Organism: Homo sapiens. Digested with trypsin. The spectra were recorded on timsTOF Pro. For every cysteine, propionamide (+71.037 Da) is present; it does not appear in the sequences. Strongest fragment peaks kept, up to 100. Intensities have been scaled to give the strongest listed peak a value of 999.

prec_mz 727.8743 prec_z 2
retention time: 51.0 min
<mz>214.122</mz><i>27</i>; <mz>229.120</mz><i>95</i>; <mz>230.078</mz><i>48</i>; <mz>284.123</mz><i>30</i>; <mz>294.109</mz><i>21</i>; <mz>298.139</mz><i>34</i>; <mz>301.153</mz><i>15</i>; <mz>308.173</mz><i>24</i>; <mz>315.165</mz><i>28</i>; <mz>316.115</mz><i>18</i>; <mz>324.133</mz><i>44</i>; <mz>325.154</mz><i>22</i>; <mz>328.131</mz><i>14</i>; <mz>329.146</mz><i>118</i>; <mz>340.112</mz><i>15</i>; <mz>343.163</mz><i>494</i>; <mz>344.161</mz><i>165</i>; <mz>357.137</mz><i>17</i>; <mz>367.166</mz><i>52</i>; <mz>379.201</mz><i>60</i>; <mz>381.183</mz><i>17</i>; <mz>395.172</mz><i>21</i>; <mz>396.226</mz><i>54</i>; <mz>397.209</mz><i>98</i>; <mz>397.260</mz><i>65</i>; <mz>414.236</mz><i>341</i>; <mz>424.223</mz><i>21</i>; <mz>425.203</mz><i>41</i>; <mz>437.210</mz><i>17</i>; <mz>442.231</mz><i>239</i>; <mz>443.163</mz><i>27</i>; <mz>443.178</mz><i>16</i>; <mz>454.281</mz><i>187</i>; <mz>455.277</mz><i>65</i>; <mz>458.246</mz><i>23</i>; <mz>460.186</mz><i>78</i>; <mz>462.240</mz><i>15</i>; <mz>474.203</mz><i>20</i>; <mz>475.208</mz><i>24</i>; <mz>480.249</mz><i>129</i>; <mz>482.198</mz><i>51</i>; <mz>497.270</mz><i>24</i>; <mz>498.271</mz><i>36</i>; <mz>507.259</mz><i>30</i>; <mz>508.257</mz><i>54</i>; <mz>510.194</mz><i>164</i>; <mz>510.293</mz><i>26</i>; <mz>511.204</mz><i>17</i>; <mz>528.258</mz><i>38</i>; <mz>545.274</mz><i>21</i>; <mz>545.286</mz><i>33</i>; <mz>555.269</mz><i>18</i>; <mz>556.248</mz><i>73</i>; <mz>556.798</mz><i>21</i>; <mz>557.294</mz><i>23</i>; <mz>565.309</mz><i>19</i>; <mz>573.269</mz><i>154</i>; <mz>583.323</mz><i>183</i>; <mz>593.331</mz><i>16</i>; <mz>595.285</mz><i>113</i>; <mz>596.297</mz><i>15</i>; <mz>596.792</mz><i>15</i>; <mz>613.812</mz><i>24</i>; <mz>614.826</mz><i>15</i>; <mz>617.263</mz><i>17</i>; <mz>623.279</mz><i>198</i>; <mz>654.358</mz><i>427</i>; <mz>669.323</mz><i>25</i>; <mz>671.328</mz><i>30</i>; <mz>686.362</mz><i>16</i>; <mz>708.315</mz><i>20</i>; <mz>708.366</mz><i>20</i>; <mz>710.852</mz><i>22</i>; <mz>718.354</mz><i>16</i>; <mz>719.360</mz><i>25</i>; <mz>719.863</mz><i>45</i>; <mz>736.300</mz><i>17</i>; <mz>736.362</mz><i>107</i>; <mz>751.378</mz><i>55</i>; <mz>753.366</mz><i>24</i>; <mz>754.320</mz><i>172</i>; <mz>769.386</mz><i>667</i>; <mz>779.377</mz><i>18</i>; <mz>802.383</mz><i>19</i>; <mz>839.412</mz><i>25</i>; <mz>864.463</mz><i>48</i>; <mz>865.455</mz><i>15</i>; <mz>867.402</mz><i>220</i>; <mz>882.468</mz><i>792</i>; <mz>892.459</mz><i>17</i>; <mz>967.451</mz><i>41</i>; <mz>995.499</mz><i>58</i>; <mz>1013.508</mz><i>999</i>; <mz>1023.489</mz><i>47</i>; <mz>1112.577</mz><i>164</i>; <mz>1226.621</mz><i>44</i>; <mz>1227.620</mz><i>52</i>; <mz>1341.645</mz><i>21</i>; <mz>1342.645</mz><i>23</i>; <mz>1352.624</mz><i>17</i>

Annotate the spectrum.
* 229.120 = b2+
* 230.078 = internal-DN
* 308.173 = internal-GHI
* 315.165 = a3+
* 316.115 = internal-DAE
* 324.133 = internal-EGH
* 325.154 = b3-H2O+
* 329.146 = internal-DNV
* 343.163 = b3+
* 397.260 = y3+
* 414.236 = a4+
* 424.223 = b4-H2O+
* 425.203 = b4-NH3+
* 442.231 = b4+
* 454.281 = y4+
* 458.246 = internal-NVML
* 460.186 = internal-DNVM
* 507.259 = y9++
* 545.274 = a5+
* 555.269 = b5-H2O+
* 556.248 = b5-NH3+
* 556.798 = y10++
* 565.309 = y5-H2O+
* 573.269 = b5+
* 583.323 = y5+
* 613.812 = y11++
* 654.358 = y6+
* 669.323 = b6-NH3+
* 671.328 = y12++
* 686.362 = b6+
* 719.360 = precursor-NH3++
* 751.378 = y7-H2O+
* 769.386 = y7+
* 864.463 = y8-H2O+
* 865.455 = y8-NH3+
* 882.468 = y8+
* 995.499 = y9-H2O+
* 1013.508 = y9+
* 1112.577 = y10+
* 1226.621 = y11+
* 1227.620 = y11+ isotope
* 1341.645 = y12+
* 1342.645 = y12+ isotope

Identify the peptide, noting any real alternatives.
#1 LDNVMLDAEGHIK (confidence 0.99)

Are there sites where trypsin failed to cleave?
Zero missed sites.

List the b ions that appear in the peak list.
b2, b3, b4, b5 and b6.

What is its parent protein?
Protein kinase C gamma type (PRKCG, P05129), residues 483 to 495.

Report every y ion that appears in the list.
y3, y4, y5, y6, y7, y8, y9, y10, y11 and y12.